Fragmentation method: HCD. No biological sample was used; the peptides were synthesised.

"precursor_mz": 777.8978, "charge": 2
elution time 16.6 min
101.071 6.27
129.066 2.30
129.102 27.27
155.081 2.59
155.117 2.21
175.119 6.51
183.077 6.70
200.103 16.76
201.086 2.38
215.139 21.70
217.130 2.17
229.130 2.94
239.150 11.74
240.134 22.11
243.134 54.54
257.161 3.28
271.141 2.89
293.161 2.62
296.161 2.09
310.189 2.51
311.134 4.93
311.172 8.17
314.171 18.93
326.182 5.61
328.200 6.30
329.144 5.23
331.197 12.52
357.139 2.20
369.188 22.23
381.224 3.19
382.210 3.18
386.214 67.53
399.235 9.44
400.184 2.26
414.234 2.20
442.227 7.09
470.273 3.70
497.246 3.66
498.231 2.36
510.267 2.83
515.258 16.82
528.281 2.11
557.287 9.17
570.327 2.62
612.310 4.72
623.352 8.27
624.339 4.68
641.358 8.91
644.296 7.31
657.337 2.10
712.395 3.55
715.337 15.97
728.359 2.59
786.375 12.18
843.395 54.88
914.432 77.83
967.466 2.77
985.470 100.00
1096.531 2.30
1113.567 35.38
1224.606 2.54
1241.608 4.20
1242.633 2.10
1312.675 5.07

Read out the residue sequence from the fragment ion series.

Neutral mass 1553.781 Da (precursor m/z 777.8978, 2+).

y ladder, read from the C-terminal end, beginning with water plus a proton (19.018):
y1 175.119: +156.101 = R
y ion 386.214: +211.095 = a gap, perhaps N + P
y ion 515.258: +129.044 = E
y ion 644.296: +129.038 = E
y ion 715.337: +71.041 = A
y ion 786.375: +71.038 = A
y ion 843.395: +57.020 = G
y ion 914.432: +71.037 = A
y ion 985.470: +71.038 = A
y ion 1113.567: +128.097 = K
Final y -> MH+: 441.22 = an unassigned stretch

For the b series, read from the N-terminus and start from a proton (1.007):
b2 243.134: +242.127 = a gap, perhaps E + L/I, or K + N
b3 314.171: +71.037 = A
b4 442.227: +128.056 = Q
b5 570.327: +128.100 = K
b6 641.358: +71.031 = A
b7 712.395: +71.037 = A

These singly charged ions give only part of the sequence: [gap 242.127]AQKAAGAAEE[gap 211.095]R.

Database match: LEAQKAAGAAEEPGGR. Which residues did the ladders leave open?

Gap 242.127 -> LE (242.127)
Gap 211.095 -> PGG (211.096)
The whole peptide comes to 1553.780 Da, against 1553.781 measured.

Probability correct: 99%
Peak labels:
101.071 Q immonium
129.066 AG internal
155.081 PG internal
175.119 y1
183.077 EA-H2O internal
200.103 AQ internal
201.086 EA internal
215.139 a2
243.134 b2
257.161 QK internal
271.141 AAGA internal
296.161 b3-H2O
311.134 EAQ-H2O internal
314.171 b3
328.200 AQK internal
329.144 EAQ internal
369.188 y4-NH3
386.214 y4
399.235 AQKA internal
414.234 a4
442.227 b4
497.246 y5-H2O
498.231 y5-NH3
515.258 y5
557.287 y12^2+
570.327 b5
612.310 y13-H2O^2+
623.352 b6-H2O
624.339 b6-NH3
641.358 b6
644.296 y6
712.395 b7
715.337 y7
786.375 y8
843.395 y9
914.432 y10
967.466 y11-H2O
985.470 y11
1096.531 y12-NH3
1113.567 y12
1224.606 y13-NH3